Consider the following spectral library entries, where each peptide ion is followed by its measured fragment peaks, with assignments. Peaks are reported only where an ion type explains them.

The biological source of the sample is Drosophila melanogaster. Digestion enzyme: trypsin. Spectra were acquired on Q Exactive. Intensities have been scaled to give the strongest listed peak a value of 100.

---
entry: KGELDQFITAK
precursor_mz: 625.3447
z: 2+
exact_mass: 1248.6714
mz: [101.070,102.055,120.081,129.103,130.086,147.113,169.098,200.140,201.124,218.150,298.140,315.166,319.198,671.340,707.413,818.403,822.427,1103.583,1104.572,1121.582]
intensity: [7,17,55,100,36,54,19,8,16,29,7,13,51,9,8,42,16,10,11,50]
label: ["imm. Q","imm. E","imm. F","y1-H2O","y1-NH3","y1","b2-NH3","y2-H2O","y2-NH3","y2","b3-NH3","b3","y3","b6","y6","b7","y7","b10","y10-NH3","y10"]
Match confidence: almost certain, 99%

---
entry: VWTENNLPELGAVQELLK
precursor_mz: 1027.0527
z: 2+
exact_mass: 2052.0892
mz: [147.113,159.092,229.093,231.098,244.093,258.160,260.197,286.156,342.177,345.140,387.201,459.180,468.244,471.221,502.322,531.218,567.314,630.381,727.306,729.446,744.326,839.405,840.396,857.503,970.587,1196.688,1309.751]
intensity: [1,1,1,3,1,4,2,7,3,2,2,1,1,1,1,1,1,3,7,1,2,2,7,7,6,100,6]
label: ["y1","imm. W","internal NN","internal TE","internal EN","a2","y2","b2","internal NNL","internal TEN","b3","internal TENN","internal PELGA","internal ENNL","y4","internal WTEN","internal PELGAV","y5","b6-NH3","y6","b6","b7-H2O","b7-NH3","y8","y9","y11","y12"]
Match confidence: almost certain, 99%

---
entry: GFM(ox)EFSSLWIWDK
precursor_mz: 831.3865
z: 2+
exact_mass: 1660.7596
mz: [120.081,129.102,130.086,147.113,159.092,177.102,187.087,205.097,244.130,249.090,259.076,262.139,272.175,277.085,288.131,300.170,352.132,417.176,424.154,448.219,481.176,561.304,747.381,947.491,1034.530,1181.596]
intensity: [34,6,6,27,47,31,4,23,4,8,14,28,16,46,5,14,19,8,19,100,9,64,40,34,75,60]
label: ["imm. F","y1-H2O","y1-NH3","y1","imm. W","a2","b2-H2O","b2","y2-H2O","internal M(ox)E-CO","internal M(ox)E-H2O","y2","internal LW-CO","internal M(ox)E","b3-CH4SO","internal LW","b3","b4-CH4SO","internal FM(ox)E","y3","b4","y4","y5","y7","y8","y9"]
Match confidence: almost certain, 99%

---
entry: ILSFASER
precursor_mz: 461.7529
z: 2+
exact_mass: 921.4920
mz: [120.081,158.093,175.119,199.181,201.123,207.113,217.082,227.175,235.107,296.197,306.144,314.207,374.167,391.193,445.202,609.297,678.322,696.331,791.404,809.413]
intensity: [6,2,8,45,3,6,2,15,3,1,1,1,4,6,1,12,2,100,1,11]
label: ["imm. F","y1-NH3","y1","a2","internal LS","internal SF-CO","internal SE","b2","internal SF","b3-H2O","internal SFA","b3","y3-NH3","y3","y4-NH3","y5","y6-H2O","y6","y7-H2O","y7"]
Match confidence: almost certain, 99%